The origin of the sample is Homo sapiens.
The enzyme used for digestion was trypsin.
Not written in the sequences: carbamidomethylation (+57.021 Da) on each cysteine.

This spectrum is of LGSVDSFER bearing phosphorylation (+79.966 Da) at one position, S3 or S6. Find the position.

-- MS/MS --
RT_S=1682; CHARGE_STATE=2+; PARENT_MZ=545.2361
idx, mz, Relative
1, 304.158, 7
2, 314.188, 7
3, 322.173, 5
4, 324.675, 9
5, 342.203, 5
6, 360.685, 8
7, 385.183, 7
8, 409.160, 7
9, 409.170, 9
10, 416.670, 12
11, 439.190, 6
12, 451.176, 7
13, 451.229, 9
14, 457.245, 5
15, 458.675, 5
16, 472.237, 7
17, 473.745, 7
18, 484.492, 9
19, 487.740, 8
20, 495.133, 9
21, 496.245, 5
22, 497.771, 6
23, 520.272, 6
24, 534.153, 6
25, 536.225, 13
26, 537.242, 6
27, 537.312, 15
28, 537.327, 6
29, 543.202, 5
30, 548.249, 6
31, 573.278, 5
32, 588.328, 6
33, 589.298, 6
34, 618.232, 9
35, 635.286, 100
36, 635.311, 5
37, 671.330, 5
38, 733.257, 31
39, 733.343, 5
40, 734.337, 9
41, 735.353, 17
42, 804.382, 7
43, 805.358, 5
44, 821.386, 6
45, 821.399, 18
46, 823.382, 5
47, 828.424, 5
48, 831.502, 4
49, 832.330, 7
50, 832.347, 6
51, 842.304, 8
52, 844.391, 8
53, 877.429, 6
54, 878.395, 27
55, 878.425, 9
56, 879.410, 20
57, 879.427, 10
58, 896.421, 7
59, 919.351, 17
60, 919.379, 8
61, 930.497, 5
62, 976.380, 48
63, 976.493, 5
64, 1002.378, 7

Result: site S6, LGSVDS[Phospho]FER. The evidence from y6^2 at 416.670, y4 at 618.232 and y5 at 733.257 fits S6 and not S3.

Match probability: 0.99
Ions assigned: 304.158 y2; 416.670 y6^2; 451.176 y7-H2O^2; 451.229 y3; 472.237 b5; 496.245 parent-H3PO4^2; 536.225 parent-H2O^2; 618.232 y4; 635.286 y5-H3PO4; 733.257 y5; 734.337 y6-H3PO4; 821.386 y7-H3PO4; 832.330 y6; 878.395 y8-H3PO4; 919.351 y7; 976.380 y8